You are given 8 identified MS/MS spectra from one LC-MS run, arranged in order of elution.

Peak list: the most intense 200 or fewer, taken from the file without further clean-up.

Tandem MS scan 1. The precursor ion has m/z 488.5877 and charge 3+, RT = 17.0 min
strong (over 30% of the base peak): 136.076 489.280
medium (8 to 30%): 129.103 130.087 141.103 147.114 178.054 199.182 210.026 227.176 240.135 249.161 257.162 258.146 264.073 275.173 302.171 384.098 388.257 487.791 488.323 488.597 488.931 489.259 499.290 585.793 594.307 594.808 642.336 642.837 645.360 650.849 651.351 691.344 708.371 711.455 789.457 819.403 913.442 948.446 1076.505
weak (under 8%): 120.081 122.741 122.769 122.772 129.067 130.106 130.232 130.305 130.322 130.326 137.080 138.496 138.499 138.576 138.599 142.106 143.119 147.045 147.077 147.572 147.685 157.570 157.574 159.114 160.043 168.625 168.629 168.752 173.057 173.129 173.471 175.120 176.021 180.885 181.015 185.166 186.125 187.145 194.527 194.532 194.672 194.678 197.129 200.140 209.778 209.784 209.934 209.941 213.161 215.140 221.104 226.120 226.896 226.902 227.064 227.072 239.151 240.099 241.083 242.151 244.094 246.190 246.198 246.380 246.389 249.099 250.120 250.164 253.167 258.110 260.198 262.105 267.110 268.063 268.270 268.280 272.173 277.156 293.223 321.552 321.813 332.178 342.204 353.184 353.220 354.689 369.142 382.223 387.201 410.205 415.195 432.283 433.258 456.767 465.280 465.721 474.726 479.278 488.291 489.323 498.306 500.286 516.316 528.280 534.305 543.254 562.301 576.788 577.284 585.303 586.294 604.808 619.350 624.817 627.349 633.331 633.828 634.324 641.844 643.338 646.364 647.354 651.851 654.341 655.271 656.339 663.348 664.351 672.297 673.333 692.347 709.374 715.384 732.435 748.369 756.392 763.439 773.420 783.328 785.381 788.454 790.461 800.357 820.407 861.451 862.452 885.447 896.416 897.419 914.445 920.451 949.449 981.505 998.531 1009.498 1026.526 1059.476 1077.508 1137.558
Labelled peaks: 136.076 (imm. Y), 129.103 (y1-H2O), 258.146 (y2-NH3), 249.161 (a2), 147.114 (y1), 642.336 (y10-NH3++), 691.344 (b5), 650.849 (y10++), 819.403 (b6), 130.087 (y1-NH3), 275.173 (y2), 594.307 (y9++), 645.360 (y5), 585.793 (y9-NH3++), 388.257 (y3), 642.837 (y10-NH3++ isotope), 257.162 (y2-H2O), 651.351 (y10++ isotope), 499.290 (y4-NH3), 948.446 (b7), 594.808 (y9++ isotope), 1076.505 (b8), 516.316 (y4), 663.348 (a5), 242.151 (internal QI), 692.347 (b5 isotope), 586.294 (y9-NH3++ isotope), 258.110 (internal EQ), 137.080 (imm. Y isotope), 528.280 (internal LREE), 820.407 (b6 isotope), 562.301 (b4), 240.099 (internal EQ-H2O), 627.349 (y5-H2O), 415.195 (internal REE), 1077.508 (b8 isotope), 498.306 (y4-H2O), 641.844 (y10-H2O++), 756.392 (y6-NH3), 543.254 (internal REEQ), 277.156 (b2), 474.726 (b7++), 920.451 (a7), 433.258 (b3), 949.449 (b7 isotope), 534.305 (a4), 250.164 (a2 isotope), 646.364 (y5 isotope), 130.106 (y1-H2O isotope), 585.303 (y9-H2O++), 673.333 (b5-H2O), 465.721 (b7-H2O++), 664.351 (a5 isotope), 651.851 (y10++ 2nd isotope), 1059.476 (b8-NH3), 643.338 (y10-NH3++ 2nd isotope), 410.205 (b6++), 773.420 (y6)
Putative peptide: YLREEQEQIQK
ID confidence: 99%
Explained intensity: 45%
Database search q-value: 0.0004
Precursor neutral mass: 1462.741 Da

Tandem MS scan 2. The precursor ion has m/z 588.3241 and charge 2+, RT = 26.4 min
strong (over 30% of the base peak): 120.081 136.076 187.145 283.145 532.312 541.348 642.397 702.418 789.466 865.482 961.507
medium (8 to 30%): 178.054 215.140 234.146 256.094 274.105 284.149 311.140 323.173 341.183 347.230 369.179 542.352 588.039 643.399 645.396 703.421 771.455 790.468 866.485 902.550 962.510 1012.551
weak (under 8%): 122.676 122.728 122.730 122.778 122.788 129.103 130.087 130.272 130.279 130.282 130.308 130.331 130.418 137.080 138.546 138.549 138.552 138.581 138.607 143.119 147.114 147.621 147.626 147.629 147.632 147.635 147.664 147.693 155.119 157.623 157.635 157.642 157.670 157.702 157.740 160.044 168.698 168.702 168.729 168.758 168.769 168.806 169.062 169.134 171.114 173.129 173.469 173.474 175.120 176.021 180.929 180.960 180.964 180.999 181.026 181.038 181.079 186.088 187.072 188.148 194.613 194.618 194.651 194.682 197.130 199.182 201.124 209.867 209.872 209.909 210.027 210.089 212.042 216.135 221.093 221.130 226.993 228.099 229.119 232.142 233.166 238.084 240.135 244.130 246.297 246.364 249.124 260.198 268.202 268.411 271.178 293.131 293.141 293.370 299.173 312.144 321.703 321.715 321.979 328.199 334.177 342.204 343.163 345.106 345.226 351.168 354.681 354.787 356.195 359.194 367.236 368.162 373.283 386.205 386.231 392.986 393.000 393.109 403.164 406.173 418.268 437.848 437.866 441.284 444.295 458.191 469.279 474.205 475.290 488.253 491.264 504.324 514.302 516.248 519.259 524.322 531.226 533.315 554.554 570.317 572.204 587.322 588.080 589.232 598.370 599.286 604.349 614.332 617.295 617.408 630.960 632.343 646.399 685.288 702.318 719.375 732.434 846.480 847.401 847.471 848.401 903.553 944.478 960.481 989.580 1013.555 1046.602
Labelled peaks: 789.466 (y7), 541.348 (y5), 642.397 (y6), 120.081 (imm. F), 790.468 (y7 isotope), 256.094 (b3-H2O), 274.105 (b3), 902.550 (y8), 369.179 (b4-H2O), 542.352 (y5 isotope), 643.399 (y6 isotope), 771.455 (y7-H2O), 271.178 (y5++), 232.142 (y2), 345.226 (y3), 187.072 (b2), 617.295 (b6-H2O), 175.120 (y1), 328.199 (y3-NH3), 169.062 (b2-H2O), 989.580 (y9), 386.231 (y7-H2O++), 444.295 (y4), 903.553 (y8 isotope), 524.322 (y5-NH3), 516.248 (b5-H2O), 367.236 (internal PVIG), 321.703 (y6++), 1046.602 (y10)
Putative peptide: EGSIFTPVIGR
ID confidence: 99%
Explained intensity: 28%
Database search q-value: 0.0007
Precursor neutral mass: 1174.634 Da

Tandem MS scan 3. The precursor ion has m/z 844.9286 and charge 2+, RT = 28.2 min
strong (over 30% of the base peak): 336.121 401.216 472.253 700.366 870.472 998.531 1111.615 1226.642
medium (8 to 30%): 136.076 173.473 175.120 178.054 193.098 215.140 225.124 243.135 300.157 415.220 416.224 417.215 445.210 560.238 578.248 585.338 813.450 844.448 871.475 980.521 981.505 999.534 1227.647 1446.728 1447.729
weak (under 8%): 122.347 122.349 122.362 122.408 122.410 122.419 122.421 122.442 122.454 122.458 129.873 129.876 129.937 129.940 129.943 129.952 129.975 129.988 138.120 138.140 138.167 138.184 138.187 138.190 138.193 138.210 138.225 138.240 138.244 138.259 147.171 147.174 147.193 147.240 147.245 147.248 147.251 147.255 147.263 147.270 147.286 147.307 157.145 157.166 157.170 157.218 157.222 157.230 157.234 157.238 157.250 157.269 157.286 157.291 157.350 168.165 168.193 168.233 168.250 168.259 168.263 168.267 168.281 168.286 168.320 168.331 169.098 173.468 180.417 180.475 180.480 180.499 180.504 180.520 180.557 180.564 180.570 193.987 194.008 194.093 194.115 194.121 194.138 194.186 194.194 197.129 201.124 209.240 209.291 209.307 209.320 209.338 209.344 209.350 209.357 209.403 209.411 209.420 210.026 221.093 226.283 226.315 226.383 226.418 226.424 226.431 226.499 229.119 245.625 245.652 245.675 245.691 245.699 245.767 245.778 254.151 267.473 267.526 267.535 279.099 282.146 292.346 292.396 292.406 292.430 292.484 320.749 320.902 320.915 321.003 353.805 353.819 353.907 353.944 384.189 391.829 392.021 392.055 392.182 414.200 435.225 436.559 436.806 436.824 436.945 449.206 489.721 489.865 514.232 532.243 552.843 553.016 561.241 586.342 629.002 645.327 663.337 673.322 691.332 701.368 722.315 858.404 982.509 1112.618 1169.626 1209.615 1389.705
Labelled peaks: 870.472 (y8), 998.531 (y9), 1226.642 (y11), 700.366 (y6), 401.216 (y3), 472.253 (y4), 1111.615 (y10), 336.121 (internal GYD), 585.338 (y5), 560.238 (b5-H2O), 981.505 (y9-NH3), 215.140 (a2), 136.076 (imm. Y), 1446.728 (y13), 871.475 (y8 isotope), 999.534 (y9 isotope), 1227.647 (y11 isotope), 225.124 (b2-H2O), 813.450 (y7), 175.120 (y1), 300.157 (b3), 243.135 (b2), 980.521 (y9-H2O), 578.248 (b5), 193.098 (internal GY-CO), 445.210 (b4-H2O), 1447.729 (y13 isotope), 449.206 (internal LGYD), 1112.618 (y10 isotope), 384.189 (y3-NH3), 858.404 (b8-H2O), 673.322 (b6-H2O), 1389.705 (y12), 279.099 (internal YD), 982.509 (y9-NH3 isotope), 221.093 (internal GY), 201.124 (internal DI-CO), 414.200 (internal DIQG), 561.241 (b5-H2O isotope), 169.098 (internal AP), 701.368 (y6 isotope), 392.182 (internal YDI), 229.119 (internal DI), 663.337 (a6), 691.332 (b6), 282.146 (b3-H2O), 586.342 (y5 isotope), 1209.615 (y11-NH3)
Putative peptide: ELGYDIQGIDIAPER
ID confidence: 99%
Explained intensity: 57%
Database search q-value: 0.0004
Precursor neutral mass: 1687.843 Da

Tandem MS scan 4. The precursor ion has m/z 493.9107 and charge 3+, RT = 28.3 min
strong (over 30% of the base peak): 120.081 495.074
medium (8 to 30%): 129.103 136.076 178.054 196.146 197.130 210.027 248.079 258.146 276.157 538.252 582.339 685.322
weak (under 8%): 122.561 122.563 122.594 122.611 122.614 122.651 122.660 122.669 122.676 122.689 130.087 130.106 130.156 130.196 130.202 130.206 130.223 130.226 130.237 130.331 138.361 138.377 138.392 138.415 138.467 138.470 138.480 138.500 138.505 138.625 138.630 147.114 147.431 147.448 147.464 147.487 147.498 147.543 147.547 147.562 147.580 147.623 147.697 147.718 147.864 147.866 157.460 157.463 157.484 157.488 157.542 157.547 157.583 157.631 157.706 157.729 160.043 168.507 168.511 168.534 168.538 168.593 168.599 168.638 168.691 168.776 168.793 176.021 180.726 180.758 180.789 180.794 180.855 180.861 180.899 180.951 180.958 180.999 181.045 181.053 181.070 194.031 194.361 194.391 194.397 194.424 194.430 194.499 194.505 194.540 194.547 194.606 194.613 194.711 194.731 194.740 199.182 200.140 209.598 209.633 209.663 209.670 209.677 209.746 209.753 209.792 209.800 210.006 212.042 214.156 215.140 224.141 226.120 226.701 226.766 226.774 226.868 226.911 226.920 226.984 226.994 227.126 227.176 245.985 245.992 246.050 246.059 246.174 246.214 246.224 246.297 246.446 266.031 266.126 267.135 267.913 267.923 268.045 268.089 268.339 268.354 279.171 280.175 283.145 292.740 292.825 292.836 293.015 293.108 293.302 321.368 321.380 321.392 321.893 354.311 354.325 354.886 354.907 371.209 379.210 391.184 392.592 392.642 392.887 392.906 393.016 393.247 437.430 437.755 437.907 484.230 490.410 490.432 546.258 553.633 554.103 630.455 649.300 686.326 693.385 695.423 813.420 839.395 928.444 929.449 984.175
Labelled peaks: 120.081 (imm. F), 129.103 (y1-H2O), 258.146 (y2-H2O), 136.076 (imm. Y), 276.157 (y2), 685.322 (y5), 538.252 (y4), 649.300 (b5-H2O), 147.114 (y1), 928.444 (y7), 224.141 (b2-H2O), 391.184 (y3), 214.156 (a2), 130.087 (y1-NH3), 371.209 (b3-H2O), 813.420 (y6), 130.106 (y1-H2O isotope), 686.326 (y5 isotope), 546.258 (y8++), 929.449 (y7 isotope)
Putative peptide: QLFYDKFFDEK
ID confidence: 99%
Explained intensity: 19%
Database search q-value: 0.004
Precursor neutral mass: 1478.710 Da

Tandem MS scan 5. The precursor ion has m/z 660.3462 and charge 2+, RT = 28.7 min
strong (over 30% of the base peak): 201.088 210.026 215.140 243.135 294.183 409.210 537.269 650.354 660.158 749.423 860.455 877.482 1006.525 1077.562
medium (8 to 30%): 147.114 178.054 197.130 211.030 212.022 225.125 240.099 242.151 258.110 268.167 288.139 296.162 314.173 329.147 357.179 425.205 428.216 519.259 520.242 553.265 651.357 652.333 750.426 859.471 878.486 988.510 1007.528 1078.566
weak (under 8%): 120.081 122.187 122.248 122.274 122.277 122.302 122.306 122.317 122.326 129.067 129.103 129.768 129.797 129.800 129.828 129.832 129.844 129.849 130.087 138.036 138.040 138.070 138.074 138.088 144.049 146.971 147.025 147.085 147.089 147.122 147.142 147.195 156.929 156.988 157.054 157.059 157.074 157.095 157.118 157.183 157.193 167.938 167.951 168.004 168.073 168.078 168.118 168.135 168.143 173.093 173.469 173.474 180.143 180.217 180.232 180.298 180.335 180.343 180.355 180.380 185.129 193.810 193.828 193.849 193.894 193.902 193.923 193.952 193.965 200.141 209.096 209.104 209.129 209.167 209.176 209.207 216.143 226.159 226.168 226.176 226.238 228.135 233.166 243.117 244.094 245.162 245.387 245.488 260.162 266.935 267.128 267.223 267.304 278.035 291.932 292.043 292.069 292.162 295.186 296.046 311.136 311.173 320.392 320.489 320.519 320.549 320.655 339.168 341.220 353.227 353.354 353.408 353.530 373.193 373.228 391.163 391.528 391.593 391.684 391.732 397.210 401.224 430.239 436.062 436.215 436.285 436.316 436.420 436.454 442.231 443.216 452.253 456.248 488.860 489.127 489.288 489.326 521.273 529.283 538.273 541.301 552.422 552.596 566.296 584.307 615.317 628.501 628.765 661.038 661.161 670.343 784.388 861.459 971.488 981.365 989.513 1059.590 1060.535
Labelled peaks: 215.140 (a2), 650.354 (y5), 1077.562 (y9), 749.423 (y6), 877.482 (y7), 294.183 (y2), 1006.525 (y8), 537.269 (y4), 243.135 (b2), 201.088 (internal AE), 409.210 (y3), 860.455 (y7-NH3), 1078.566 (y9 isotope), 329.147 (internal AEQ), 242.151 (internal LQ), 296.162 (b3-H2O), 425.205 (b4-H2O), 520.242 (y4-NH3), 750.426 (y6 isotope), 357.179 (internal EQV), 225.125 (b2-H2O), 147.114 (y1), 651.357 (y5 isotope), 258.110 (internal EQ), 519.259 (y4-H2O), 1007.528 (y8 isotope), 652.333 (b6-H2O), 314.173 (b3), 240.099 (internal EQ-H2O), 428.216 (internal AEQV), 878.486 (y7 isotope), 553.265 (b5-H2O), 988.510 (y8-H2O), 859.471 (y7-H2O), 173.093 (internal AE-CO), 861.459 (y7-NH3 isotope), 129.103 (y1-H2O), 430.239 (y7-H2O++), 339.168 (internal EQV-H2O), 442.231 (internal LAEQ), 244.094 (internal QD), 216.143 (a2 isotope), 456.248 (internal VLQD), 130.087 (y1-NH3), 1060.535 (y9-NH3), 341.220 (internal QVL), 670.343 (b6), 228.135 (internal QV), 538.273 (y4 isotope), 120.081 (imm. F), 200.141 (internal QV-CO), 311.136 (internal AEQ-H2O), 391.163 (internal QDF), 989.513 (y8-H2O isotope), 443.216 (b4), 185.129 (internal LA), 295.186 (y2 isotope)
Putative peptide: ELAEQVLQDFK
ID confidence: 99%
Explained intensity: 58%
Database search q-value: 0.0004
Precursor neutral mass: 1318.678 Da

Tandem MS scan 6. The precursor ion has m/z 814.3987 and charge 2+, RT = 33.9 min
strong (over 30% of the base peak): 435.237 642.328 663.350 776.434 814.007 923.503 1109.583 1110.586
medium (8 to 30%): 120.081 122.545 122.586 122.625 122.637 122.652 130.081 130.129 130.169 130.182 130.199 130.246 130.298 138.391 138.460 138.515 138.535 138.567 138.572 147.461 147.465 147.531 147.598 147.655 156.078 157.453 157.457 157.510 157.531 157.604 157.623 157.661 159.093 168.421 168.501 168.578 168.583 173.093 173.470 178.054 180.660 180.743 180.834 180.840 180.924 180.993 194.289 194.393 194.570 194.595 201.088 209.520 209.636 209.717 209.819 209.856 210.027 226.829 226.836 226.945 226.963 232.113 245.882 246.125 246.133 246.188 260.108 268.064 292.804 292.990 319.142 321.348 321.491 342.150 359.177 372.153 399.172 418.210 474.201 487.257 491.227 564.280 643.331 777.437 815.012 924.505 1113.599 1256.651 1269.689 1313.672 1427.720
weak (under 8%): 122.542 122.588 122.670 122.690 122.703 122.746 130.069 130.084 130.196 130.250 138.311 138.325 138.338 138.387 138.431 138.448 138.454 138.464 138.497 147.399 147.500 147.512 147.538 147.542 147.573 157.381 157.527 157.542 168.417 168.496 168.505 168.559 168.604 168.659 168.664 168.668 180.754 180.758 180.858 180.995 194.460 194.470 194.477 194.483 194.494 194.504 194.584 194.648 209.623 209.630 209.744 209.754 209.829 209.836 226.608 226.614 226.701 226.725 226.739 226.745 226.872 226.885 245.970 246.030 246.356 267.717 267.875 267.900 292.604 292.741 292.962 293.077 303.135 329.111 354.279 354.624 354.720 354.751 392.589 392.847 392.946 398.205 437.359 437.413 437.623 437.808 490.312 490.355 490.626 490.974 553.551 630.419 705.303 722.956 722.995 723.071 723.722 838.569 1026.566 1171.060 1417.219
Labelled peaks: 1109.583 (y8), 923.503 (y7), 776.434 (y6), 663.350 (y5), 435.237 (y3), 1110.586 (y8 isotope), 564.280 (y4), 924.505 (y7 isotope), 1313.672 (y10), 319.142 (internal NGF), 1256.651 (y9), 201.088 (b2), 777.437 (y6 isotope), 418.210 (y3-NH3), 1427.720 (y11), 120.081 (imm. F), 159.093 (imm. W), 173.093 (a2), 372.153 (b4), 705.303 (b6)
Putative peptide: AENGFWFIVEPYR
ID confidence: 99%
Explained intensity: 25%
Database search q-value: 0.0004
Precursor neutral mass: 1626.783 Da

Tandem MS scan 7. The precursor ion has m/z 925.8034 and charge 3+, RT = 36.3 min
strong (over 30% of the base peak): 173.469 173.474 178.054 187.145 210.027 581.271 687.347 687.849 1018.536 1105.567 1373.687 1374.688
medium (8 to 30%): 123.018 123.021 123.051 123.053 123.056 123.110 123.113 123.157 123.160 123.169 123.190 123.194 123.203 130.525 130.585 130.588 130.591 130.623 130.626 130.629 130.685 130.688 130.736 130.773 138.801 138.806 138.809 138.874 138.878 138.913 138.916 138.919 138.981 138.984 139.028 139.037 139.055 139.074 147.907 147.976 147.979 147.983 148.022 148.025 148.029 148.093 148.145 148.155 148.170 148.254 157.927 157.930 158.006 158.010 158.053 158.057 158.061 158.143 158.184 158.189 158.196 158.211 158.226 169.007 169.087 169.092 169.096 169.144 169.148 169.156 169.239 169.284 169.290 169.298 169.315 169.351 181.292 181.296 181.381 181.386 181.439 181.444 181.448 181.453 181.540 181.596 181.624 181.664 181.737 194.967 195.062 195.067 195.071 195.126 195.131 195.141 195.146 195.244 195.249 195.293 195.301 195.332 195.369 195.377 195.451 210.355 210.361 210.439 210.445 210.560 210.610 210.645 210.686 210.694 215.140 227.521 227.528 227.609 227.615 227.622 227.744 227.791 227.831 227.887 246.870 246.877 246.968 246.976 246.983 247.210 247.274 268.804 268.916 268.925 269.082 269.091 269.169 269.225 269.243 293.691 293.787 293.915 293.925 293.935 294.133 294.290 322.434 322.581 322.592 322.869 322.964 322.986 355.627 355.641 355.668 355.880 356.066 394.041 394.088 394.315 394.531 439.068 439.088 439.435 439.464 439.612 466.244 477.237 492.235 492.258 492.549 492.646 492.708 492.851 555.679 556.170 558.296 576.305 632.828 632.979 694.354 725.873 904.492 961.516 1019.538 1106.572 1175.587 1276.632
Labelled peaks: 687.347 (y14++), 1018.536 (y10), 1373.687 (y14), 687.849 (y14++ isotope), 1105.567 (y11), 187.145 (a2), 1374.688 (y14 isotope), 581.271 (y5), 904.492 (y8), 215.140 (b2), 694.354 (y6), 961.516 (y9), 576.305 (b5), 558.296 (b5-H2O), 466.244 (y4), 477.237 (b4), 181.596 (y3-NH3++), 1019.538 (y10 isotope), 1276.632 (y13), 1106.572 (y11 isotope)
Putative peptide: TIFDVIQTDAAINPGNSGGPLLDSFGR
ID confidence: 90%
Explained intensity: 15%
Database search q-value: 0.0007
Precursor neutral mass: 2774.388 Da

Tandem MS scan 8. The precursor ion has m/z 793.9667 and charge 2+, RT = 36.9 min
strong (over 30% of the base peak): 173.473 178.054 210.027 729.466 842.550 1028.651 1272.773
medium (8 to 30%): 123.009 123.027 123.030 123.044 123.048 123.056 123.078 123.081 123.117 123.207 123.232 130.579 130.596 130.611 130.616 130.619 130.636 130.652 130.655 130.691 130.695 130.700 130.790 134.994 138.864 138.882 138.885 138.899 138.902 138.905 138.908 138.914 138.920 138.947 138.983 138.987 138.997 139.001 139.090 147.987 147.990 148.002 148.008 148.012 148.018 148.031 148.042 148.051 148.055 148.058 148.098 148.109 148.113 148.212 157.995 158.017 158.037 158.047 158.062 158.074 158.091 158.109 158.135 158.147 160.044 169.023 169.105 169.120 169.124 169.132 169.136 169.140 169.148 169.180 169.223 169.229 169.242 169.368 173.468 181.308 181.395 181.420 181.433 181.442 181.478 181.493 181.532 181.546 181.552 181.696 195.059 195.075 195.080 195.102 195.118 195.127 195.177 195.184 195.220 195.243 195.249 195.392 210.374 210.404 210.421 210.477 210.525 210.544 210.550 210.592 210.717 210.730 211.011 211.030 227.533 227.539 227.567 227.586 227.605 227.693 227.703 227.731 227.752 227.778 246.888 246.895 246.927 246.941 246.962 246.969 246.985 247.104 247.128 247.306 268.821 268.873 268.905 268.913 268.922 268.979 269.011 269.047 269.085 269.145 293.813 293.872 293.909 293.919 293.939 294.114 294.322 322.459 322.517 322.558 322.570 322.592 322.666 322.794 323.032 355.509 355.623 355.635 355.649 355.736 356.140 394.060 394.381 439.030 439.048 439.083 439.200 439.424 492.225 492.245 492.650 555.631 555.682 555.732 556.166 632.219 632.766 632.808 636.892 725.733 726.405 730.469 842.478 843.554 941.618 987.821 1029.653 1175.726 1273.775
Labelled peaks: 842.550 (y8), 729.466 (y7), 1272.773 (y12), 1028.651 (y10), 941.618 (y9), 1029.653 (y10 isotope), 1273.775 (y12 isotope), 1175.726 (y11), 730.469 (y7 isotope), 843.554 (y8 isotope), 158.091 (y1-NH3), 636.892 (y12++)
Putative peptide: ISNPFSVLGSIAILR
ID confidence: 90%
Explained intensity: 13%
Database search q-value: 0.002
Precursor neutral mass: 1585.919 Da

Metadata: Source organism: Candidatus Kuenenia stuttgartensis. Experimental condition: run type: fraction series; strain: CSTR1; material: cell extract; extract: size exclusion fraction F4 (0.5 mL); fraction: F4. Protease for the digest: trypsin. Acquired on Orbitrap Fusion with HCD.